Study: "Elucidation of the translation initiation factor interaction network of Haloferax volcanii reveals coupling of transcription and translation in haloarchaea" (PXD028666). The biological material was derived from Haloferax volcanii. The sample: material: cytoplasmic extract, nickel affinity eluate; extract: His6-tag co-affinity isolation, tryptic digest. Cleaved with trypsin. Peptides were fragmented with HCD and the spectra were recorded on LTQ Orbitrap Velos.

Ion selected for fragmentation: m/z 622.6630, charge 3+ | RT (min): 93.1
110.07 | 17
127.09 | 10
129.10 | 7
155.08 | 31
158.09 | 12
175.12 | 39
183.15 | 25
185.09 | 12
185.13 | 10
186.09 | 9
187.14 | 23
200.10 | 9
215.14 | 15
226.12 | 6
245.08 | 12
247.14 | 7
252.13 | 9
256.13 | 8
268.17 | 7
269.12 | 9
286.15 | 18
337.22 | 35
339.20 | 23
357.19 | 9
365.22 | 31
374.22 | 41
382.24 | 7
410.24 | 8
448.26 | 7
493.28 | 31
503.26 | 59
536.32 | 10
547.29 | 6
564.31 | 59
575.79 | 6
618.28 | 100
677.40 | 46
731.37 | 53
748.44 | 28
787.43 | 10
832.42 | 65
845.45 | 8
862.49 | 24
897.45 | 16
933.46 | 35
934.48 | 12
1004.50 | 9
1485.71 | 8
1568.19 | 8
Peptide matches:
#1 PGPIQALANATTLDEAQR (99%)
Mods: none
Chemical formula: C79H132N24O28
Precursor error: +1.5 ppm
Bonds covered: 15 of 17
Precursor neutral mass: 1864.967 Da
Peptide ends: one end was not made by the enzyme
Stretches of unproven order: P1-G2, A16-Q17
Assigned peaks: 127.09 a2; 155.08 b2; 158.09 y1-NH3; 175.12 y1; 185.13 internal AL; 186.09 internal AN; 187.14 internal TL-CO; 200.10 internal QA; 215.14 internal TL; 245.08 internal DE; 252.13 b3; 268.17 internal GPI; 286.15 y2-NH3; 337.22 a4; 339.20 internal PIQ; 357.19 y3-NH3; 365.22 b4; 374.22 y3; 410.24 internal PIQA; 493.28 b5; 503.26 y4; 536.32 a6; 547.29 b6-NH3; 564.31 b6; 618.28 y5; 677.40 b7; 731.37 y6; 748.44 b8; 832.42 y7; 845.45 b9-NH3; 862.49 b9; 933.46 y8; 1004.50 y9